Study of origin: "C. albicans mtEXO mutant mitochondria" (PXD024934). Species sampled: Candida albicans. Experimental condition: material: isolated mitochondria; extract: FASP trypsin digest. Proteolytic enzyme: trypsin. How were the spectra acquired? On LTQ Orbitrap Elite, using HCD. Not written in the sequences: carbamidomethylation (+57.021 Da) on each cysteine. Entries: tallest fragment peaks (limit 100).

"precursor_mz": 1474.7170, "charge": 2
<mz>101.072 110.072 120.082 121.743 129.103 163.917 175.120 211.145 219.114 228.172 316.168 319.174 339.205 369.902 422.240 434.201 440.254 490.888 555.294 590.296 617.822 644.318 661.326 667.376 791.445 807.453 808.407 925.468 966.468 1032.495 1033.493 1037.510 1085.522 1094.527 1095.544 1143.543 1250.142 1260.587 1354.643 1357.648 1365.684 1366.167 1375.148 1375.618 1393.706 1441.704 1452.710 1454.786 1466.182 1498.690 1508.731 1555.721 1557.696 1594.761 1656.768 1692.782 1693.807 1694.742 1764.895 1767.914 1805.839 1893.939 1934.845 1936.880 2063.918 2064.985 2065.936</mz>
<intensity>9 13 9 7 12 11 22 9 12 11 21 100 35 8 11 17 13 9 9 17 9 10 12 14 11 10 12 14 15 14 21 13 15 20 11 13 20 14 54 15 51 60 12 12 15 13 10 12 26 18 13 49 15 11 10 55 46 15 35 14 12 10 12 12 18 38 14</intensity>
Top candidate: AFPLQTNLEEIHGGSPYGAGTFAGVDGSR
Conf.: firm, 99%
Formula: C130H194N36O43 | Calculated mass: 2947.4100 Da | Error: +3.2 ppm | Matched intensity: 56% | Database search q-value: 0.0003 | Source protein: NAD(P)H quinone oxidoreductase PST3 (PST3, A0A1D8PT02) | Residues: 148-176 | Taxon: Candida albicans | Observed mass: 2947.419 Da
Fragment assignments: y1 175.120, y3 319.174, y4 434.201, y6 590.296, y7 661.326, y8 808.407, y10 966.468, y11 1037.510, y12 1094.527, y14 1354.643, y16 1498.690, y17 1555.721, y18 1692.782, y19 1805.839, y21 2063.918, y21(2+) 1032.495, y25(2+) 1260.587, y27(2+) 1365.684, b2 219.114, b3 316.168, b12 1393.706, b15 1594.761, b18-H2O 1893.939, prec-NH3(2+) 1466.182, int. PL 211.145, int. PLQ 339.205, int. PLQT 440.254, int. PLQTNL 667.376, immonium Q 101.072, immonium H 110.072, immonium F 120.082